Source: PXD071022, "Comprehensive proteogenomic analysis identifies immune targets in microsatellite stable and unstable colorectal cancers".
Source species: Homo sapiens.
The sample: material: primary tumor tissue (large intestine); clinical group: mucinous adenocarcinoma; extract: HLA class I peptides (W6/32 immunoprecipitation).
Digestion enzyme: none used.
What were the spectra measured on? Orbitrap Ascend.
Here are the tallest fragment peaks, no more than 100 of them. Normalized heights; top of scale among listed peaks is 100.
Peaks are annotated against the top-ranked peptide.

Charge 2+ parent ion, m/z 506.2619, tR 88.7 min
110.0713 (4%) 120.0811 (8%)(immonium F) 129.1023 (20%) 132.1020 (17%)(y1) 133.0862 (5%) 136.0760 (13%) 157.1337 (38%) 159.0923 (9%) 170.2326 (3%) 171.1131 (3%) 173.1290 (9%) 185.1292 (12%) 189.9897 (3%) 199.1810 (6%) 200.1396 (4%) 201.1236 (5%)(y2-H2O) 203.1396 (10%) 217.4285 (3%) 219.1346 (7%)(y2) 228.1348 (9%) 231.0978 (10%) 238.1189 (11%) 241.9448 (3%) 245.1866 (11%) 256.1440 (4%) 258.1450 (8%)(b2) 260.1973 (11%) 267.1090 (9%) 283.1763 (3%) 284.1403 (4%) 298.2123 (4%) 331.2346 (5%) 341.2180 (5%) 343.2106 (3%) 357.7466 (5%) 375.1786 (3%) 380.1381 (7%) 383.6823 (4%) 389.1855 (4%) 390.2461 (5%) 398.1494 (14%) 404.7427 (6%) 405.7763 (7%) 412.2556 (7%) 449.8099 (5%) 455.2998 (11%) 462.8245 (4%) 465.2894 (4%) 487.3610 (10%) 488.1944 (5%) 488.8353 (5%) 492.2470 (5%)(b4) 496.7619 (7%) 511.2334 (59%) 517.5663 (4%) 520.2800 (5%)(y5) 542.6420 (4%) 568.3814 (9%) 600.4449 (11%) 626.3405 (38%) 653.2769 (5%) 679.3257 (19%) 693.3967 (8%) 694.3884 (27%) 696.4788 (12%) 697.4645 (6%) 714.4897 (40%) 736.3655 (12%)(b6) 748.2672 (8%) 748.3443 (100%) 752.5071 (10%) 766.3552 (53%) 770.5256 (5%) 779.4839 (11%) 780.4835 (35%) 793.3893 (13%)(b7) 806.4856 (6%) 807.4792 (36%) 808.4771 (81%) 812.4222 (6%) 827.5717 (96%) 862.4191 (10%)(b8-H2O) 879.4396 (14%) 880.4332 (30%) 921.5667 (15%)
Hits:
1. KEFSPFGSI | 90%
Elemental formula: C48H70N10O14
Error: +1.9 ppm
Protein: Polyadenylate-binding protein 4 (PABPC4, Q13310)
Species: Homo sapiens
Observed mass: 1010.509 Da
Residues the ladder does not order: K1-E2, F3-S4, P5-F6
Another precursor seems to contribute: ALLNIKVKL/2 at m/z 506.35, with b2 = 185.13, y2 = 260.20, b3 = 298.21, b4 = 412.26, y4 = 487.36, y5 = 600.44, y6 = 714.49, b7 = 752.51, y7 = 827.57